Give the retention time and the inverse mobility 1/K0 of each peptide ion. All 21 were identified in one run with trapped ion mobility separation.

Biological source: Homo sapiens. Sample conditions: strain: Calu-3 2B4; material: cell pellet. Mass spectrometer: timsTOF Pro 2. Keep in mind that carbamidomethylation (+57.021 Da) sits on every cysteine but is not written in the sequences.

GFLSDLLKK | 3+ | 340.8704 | 38.9 min | 0.687
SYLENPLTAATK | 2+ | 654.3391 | 36.0 min | 0.966
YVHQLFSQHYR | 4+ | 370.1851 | 18.4 min | 0.733
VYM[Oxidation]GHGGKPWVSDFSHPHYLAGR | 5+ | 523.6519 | 26.6 min | 0.853
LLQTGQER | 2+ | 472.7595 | 11.5 min | 0.805
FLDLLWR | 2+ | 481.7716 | 48.6 min | 0.808
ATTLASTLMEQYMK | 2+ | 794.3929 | 44.6 min | 1.067
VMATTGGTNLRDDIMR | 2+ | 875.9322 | 29.1 min | 1.150
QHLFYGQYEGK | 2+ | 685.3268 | 21.0 min | 0.967
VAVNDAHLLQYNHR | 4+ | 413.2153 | 22.8 min | 0.750
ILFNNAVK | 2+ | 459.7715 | 26.5 min | 0.823
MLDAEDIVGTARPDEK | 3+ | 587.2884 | 34.7 min | 0.916
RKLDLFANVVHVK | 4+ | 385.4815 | 29.4 min | 0.747
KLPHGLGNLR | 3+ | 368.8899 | 16.4 min | 0.780
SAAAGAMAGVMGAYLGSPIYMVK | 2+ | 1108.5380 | 50.9 min | 1.284
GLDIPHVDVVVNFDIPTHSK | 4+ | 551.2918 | 45.3 min | 0.896
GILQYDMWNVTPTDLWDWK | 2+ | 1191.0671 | 56.0 min | 1.286
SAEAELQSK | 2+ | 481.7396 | 10.5 min | 0.810
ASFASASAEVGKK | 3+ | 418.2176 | 15.2 min | 0.734
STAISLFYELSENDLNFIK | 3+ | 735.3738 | 56.0 min | 0.985
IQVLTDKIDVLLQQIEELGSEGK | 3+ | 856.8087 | 55.7 min | 0.999